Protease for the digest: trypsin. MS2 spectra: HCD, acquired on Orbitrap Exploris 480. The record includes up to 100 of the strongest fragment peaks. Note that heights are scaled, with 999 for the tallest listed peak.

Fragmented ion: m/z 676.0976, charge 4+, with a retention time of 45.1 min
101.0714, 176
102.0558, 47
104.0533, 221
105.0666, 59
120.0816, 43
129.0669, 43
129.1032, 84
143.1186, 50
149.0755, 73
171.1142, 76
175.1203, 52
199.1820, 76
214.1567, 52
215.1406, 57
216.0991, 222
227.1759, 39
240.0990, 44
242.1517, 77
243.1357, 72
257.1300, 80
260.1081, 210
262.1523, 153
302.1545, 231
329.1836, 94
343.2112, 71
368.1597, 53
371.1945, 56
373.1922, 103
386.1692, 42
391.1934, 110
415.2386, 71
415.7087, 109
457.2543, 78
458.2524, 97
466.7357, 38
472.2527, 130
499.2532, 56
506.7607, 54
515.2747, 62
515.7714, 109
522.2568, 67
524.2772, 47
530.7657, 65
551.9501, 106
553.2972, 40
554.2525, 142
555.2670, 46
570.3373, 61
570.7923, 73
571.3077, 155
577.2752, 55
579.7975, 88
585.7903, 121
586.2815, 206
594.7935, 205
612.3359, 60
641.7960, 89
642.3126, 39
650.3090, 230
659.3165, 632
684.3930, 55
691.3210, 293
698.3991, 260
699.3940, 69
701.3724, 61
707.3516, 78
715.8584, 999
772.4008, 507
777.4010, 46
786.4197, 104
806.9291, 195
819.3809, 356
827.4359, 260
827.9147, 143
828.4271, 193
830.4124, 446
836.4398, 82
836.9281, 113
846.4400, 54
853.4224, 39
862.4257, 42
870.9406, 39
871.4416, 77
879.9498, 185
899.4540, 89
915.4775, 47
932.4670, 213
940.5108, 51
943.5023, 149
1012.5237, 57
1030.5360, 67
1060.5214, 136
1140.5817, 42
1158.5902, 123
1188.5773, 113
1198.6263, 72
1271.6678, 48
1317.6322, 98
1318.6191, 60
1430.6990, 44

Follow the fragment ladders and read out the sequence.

Taking the precursor at m/z 676.0976 with its charge of 4+, we get a neutral mass of 2700.361 Da.

y ions, from the C-terminus, starting at water plus a proton (19.018):
y1 175.1203: +156.1025 = R
y2 262.1523: +87.0320 = S
y3 391.1934: +129.0411 = E
y4 554.2525: +163.0591 = Y
y5 691.3210: +137.0685 = H
y6 819.3809: +128.0599 = Q
y7 932.4670: +113.0861 = L/I
y8 1060.5214: +128.0544 = Q
y9 1188.5773: +128.0559 = Q
y10 1317.6322: +129.0549 = E
y11 1430.6990: +113.0668 = L/I
Last y ion to MH+: 1270.67 = a gap that this step does not resolve

Beginning at a proton (1.007), read the b ions from the N-terminus:
b2 260.1081: +259.1008 = maybe C + R, or M + Q; order not shown
b3 373.1922: +113.0841 = L/I
b(n) 701.3724: +328.1802 = a gap that this step does not resolve
b(n) 830.4124: +129.0400 = E
b(n) 943.5023: +113.0899 = L/I
b(n) 1030.5360: +87.0337 = S
b(n) 1158.5902: +128.0542 = Q
b(n) 1271.6678: +113.0776 = L/I

Combined: {259.1008}L{328.1802}ELSQLLEQQLQHYESR. These steps give only the mass of each gap. L stands for leucine or isoleucine, which have the same mass.

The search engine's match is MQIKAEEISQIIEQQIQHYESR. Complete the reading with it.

259.1008: MQ, 259.099 by calculation
328.1802: KAE, 328.175 by calculation
Peptide mass: 2700.354 Da (calculated).

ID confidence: almost certain
Peak labels: immonium Q 101.0714, immonium E 102.0558, immonium M 104.0533, y1 175.1203, internal II-CO 199.1820, internal QI-CO 214.1567, internal EI-CO 215.1406, internal SQ 216.0991, internal II 227.1759, internal QI 242.1517, internal EI 243.1357, b2 260.1081, y2 262.1523, internal KAE 329.1836, internal EQQ-H2O 368.1597, internal IEQ 371.1945, b3 373.1922, internal EQQ 386.1692, y3 391.1934, b7(2+) 415.7087, y7(2+) 466.7357, b8(2+) 472.2527, internal IEQQ 499.2532, b9-H2O(2+) 506.7607, y12(3+) 515.2747, b9(2+) 515.7714, y8-NH3(2+) 522.2568, y8(2+) 530.7657, y4 554.2525, b10-H2O(2+) 570.7923, b10(2+) 579.7975, y9-H2O(2+) 585.7903, y9-NH3(2+) 586.2815, y9(2+) 594.7935, y10-H2O(2+) 650.3090, y10(2+) 659.3165, y5 691.3210, b6 701.3724, y11-NH3(2+) 707.3516, y11(2+) 715.8584, y12(2+) 772.4008, y6 819.3809, y13-H2O(2+) 827.4359, y13-NH3(2+) 827.9147, b7 830.4124, y13(2+) 836.4398, y14-H2O(2+) 870.9406, y14-NH3(2+) 871.4416, y14(2+) 879.9498, y7 932.4670, b8 943.5023, b9-H2O 1012.5237, b9 1030.5360, y8 1060.5214, b10-H2O 1140.5817, b10 1158.5902, y9 1188.5773, b11 1271.6678, y10 1317.6322, y11 1430.6990